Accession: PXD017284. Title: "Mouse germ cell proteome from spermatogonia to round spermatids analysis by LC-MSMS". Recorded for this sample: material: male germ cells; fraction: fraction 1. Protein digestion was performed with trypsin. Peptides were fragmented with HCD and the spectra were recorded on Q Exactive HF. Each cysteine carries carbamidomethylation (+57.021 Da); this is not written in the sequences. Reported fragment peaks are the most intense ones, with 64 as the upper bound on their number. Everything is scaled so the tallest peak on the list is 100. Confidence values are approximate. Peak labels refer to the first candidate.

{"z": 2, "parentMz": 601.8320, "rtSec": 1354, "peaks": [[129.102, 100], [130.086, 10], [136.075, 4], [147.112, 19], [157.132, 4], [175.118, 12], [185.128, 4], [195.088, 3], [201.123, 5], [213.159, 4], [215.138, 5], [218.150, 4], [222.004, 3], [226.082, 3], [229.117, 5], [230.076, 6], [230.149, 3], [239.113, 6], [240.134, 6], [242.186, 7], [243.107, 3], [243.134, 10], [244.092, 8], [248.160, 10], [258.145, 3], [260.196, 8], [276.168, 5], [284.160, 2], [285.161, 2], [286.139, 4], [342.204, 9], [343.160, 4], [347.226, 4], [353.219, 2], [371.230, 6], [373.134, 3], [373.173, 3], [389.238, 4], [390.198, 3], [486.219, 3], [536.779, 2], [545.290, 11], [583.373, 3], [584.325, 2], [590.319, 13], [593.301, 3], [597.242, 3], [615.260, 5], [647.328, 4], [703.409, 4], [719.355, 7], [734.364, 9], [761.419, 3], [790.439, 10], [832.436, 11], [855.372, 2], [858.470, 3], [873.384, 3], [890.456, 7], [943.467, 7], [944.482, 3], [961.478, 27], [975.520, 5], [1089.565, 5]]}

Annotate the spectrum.
- y1, 147.112
- y2, 248.160
- y3, 347.226
- y5, 590.319
- y6, 719.355
- y7, 832.436
- y8, 961.478
- y9, 1089.565
- y9^2, 545.290
- b2, 242.186
- b3, 371.230
- y1-18, 129.102
- y1-17, 130.086
- y2-18, 230.149
- y8-18, 943.467
- y9-17^2, 536.779
- b3-18, 353.219
- int. NEV, 343.160
- int. ENE, 373.134
- int. ELEN, 486.219

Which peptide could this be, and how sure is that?
IKELENEVTK
Confidence: 99%

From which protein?
Bone marrow stromal antigen 2 (Bst2, Q8R2Q8), residues 121 to 130.

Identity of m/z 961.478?
m/z 961.478 is identified as y8, representing the last 8 residues (ELENEVTK), charge 1+.